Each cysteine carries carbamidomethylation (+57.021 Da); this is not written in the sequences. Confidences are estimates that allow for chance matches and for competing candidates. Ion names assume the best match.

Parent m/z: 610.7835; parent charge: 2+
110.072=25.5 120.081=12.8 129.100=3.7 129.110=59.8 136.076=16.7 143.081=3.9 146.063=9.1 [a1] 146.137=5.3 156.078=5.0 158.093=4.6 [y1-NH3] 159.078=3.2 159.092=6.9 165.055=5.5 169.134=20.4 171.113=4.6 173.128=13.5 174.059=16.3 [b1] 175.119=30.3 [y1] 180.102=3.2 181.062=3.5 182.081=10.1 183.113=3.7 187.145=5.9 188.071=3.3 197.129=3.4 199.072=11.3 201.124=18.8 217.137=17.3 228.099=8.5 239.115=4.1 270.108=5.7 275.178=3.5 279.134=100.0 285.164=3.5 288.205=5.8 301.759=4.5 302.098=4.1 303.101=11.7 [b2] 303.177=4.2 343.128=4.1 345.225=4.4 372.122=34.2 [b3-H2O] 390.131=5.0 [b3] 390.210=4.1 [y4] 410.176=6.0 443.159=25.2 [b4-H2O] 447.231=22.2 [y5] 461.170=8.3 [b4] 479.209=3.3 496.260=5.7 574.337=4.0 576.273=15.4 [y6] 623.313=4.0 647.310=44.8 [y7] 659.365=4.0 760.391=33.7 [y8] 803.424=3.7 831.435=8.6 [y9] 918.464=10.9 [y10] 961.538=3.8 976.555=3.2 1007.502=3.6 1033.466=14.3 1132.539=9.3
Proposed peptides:
#1 [Acetyl]-MESAIAEGGASR - 0.99
PTMs: acetylation on the N-terminus; Elemental formula: C48H81N15O20S; Theoretical neutral mass: 1219.5503 Da; Precursor mass error: +1.8 ppm; Backbone bonds with an ion: 9 of 11; Protein's organism: Homo sapiens; Observed mass: 1219.552 Da; Order not shown by the fragments: G9-S11
Likely co-fragmented peptide: IM[Oxidation]DPNIVGSEHYDVAR (3+, m/z 611.29): y3 345.225, y5 623.313, y9 1033.466, y10 1132.539

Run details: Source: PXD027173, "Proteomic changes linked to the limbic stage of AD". The biological material was derived from Homo sapiens. Conditions of this sample: material: brain tissue, entorhinal cortex; clinical group: Alzheimer's disease (Braak stage III-IV); extract: NAS-d3 chemical acetylation, unenriched peptides (global proteome and acetylome). Cleaved with trypsin. Fragment spectra were generated by HCD and measured on Q Exactive HF.